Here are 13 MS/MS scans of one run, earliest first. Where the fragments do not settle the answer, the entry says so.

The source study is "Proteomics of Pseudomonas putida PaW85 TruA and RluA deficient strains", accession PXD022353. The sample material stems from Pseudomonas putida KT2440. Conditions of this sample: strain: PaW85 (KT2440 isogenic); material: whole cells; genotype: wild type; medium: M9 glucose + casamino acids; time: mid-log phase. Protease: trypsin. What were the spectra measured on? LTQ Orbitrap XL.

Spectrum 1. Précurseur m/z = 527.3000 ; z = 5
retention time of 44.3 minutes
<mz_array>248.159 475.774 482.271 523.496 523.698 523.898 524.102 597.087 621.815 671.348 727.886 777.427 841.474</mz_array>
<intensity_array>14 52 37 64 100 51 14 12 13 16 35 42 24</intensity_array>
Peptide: unassigned
Neutral mass: 2631.464 Da

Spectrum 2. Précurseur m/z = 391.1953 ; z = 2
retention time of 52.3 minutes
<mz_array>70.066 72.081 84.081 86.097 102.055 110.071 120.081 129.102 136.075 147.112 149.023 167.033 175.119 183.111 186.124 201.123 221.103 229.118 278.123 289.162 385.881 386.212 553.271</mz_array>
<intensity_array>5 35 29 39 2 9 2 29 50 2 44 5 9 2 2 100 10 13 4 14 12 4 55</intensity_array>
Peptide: unknown
Neutral mass: 780.376 Da

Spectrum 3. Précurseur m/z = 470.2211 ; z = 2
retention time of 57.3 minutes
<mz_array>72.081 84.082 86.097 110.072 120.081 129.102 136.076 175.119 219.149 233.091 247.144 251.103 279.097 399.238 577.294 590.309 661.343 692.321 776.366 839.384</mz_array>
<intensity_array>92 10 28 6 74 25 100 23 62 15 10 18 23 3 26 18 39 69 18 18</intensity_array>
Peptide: YDAGMQVR, 0.90
PTMs: none; Chemical formula: C39H62N12O13S; Share of listed intensity explained: 49%; Neutral mass: 938.428 Da; Order not shown by the fragments: G4-V7
Annotated peaks:
136.076,imm. Y
72.081,imm. V
661.343,y6
279.097,b2
175.119,y1
590.309,y5
251.103,a2
776.366,y7

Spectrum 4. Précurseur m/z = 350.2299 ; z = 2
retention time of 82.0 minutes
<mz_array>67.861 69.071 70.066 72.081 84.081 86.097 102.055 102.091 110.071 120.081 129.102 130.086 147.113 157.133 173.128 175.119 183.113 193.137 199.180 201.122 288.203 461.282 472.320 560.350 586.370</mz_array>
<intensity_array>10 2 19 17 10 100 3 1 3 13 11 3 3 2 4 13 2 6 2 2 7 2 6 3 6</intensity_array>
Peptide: LGGLALR, 0.40 or IGGLALR, 0.40
These differ only by I and L, which have the same mass.
Neutral mass: 698.445 Da
Annotated peaks, assuming the first:
86.097,imm. L/I
175.119,y1
288.203,y2
472.320,y4
586.370,y6

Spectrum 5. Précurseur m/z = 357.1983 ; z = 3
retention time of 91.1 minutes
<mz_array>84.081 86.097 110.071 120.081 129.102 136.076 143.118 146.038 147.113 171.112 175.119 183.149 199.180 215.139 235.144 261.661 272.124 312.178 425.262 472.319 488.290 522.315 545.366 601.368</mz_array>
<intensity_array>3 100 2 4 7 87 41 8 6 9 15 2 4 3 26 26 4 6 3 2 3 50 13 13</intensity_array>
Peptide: YVDGLPLHR, 0.65
Neutral mass: 1068.573 Da
Annotated peaks:
86.097,imm. L/I
136.076,imm. Y
522.315,y4
143.118,internal-GL-CO
235.144,a2
261.661,y4(2+)
175.119,y1
171.112,internal-GL
312.178,y2
272.124,internal-VDG
425.262,y3
110.071,imm. H

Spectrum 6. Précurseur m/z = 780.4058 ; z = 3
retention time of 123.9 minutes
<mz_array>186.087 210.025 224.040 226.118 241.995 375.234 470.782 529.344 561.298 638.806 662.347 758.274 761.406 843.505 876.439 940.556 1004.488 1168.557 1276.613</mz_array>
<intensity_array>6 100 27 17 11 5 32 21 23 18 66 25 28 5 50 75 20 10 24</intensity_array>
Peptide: none found
Neutral mass: 2338.196 Da

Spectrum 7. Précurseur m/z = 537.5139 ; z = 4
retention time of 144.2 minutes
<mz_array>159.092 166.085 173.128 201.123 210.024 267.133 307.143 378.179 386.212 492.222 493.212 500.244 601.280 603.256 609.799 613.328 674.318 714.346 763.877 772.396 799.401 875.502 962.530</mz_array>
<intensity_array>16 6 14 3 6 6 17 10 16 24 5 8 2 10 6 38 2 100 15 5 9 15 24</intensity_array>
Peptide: LRLDDWELRDDVQNAC(cam)K isolated at M+1, 0.90
PTMs: carbamidomethylation on C16; Chemical formula: C90H144N28O31S; Share of listed intensity explained: 72%; Neutral mass: 2146.026 Da (M+1 peak); Order not shown by the fragments: L1-D5, L8-D11, C16-K17
Annotated peaks:
714.346,b11(2+)
613.328,b5
492.222,y4
307.143,y2
159.092,imm. W
763.877,b12(2+)
378.179,y3
603.256,y5-NH3
799.401,b6
500.244,internal-RLDD
609.799,y10(2+)
674.318,y11(2+)
601.280,y10-NH3(2+)

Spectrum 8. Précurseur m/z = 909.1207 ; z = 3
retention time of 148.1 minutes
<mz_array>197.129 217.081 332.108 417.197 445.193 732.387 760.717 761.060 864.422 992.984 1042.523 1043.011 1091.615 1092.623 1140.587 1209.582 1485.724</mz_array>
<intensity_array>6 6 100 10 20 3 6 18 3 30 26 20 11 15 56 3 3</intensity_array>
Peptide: unknown
Neutral mass: 2724.340 Da

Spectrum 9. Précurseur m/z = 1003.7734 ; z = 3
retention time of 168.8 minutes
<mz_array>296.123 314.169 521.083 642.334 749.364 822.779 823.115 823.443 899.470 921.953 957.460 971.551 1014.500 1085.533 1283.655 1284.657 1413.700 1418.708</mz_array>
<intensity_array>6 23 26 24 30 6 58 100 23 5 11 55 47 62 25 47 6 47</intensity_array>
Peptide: unidentified
Neutral mass: 3008.298 Da

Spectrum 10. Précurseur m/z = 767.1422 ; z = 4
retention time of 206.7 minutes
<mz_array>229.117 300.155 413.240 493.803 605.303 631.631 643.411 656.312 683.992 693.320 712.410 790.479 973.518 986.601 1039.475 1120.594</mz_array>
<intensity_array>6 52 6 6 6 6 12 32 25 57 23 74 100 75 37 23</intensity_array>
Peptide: unidentified
Neutral mass: 3064.540 Da

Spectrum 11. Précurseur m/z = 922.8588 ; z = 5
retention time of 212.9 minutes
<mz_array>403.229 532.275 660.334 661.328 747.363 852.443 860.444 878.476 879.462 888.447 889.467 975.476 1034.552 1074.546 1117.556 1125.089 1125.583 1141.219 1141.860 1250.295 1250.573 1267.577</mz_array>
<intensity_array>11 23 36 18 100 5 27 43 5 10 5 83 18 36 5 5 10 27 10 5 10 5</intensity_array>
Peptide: unidentified
Neutral mass: 4609.258 Da

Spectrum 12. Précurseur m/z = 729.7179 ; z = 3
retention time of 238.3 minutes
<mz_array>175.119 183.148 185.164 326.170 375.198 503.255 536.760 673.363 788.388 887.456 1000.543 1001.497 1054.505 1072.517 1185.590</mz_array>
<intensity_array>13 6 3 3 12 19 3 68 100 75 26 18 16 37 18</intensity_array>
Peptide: IYHKNGETEILTQAGRSNR, 0.70 or GKLDRAIEFLPSEEAINER, 0.05
The fragments do not clearly separate these candidates.
Neutral mass: 2186.132 Da
Annotated peaks, assuming the first:
887.456,y16(2+)
673.363,y12(2+)
1072.517,b9
1185.590,b10
1054.505,b9-H2O
175.119,y1
536.760,b9(2+)

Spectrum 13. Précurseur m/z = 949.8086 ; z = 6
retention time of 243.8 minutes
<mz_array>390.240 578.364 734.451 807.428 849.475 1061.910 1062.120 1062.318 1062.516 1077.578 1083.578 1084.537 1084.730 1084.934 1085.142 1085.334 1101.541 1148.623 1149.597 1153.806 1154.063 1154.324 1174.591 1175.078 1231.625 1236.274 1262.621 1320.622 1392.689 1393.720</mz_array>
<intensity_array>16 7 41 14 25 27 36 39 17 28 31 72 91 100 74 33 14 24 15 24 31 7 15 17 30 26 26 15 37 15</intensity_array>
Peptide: no peptide assigned
Neutral mass: 5692.808 Da